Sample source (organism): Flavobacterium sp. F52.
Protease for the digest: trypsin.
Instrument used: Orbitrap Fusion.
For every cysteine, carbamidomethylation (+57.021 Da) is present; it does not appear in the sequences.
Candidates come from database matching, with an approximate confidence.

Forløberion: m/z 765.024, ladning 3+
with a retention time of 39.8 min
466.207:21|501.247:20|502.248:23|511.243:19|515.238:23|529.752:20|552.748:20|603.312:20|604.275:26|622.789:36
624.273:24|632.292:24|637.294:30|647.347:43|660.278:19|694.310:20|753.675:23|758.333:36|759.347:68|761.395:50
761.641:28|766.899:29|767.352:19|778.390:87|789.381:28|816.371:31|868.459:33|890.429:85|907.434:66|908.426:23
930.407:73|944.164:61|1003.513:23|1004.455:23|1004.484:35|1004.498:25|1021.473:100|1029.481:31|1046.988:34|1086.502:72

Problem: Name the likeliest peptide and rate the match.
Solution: YIDHMVGNVGWNEMNTWVK, probability 99%

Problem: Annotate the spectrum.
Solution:
y8: 1021.47
y6: 778.39
b8: 930.41
b10: 1086.50
b6: 759.35
y7: 907.43
y5: 647.35
b13^2+: 758.33
b7: 816.37
b9: 1029.48
y9^2+: 604.28
y10-17^2+: 624.27
y8-17: 1004.46
b9^2+: 515.24
NTWV internal: 501.25
y8^2+: 511.24
b5: 660.28

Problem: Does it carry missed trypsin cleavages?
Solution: None.

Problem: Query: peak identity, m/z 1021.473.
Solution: At m/z 1021.473 the ion is y8, which denotes the last 8 residues (NEMNTWVK), charge 1+.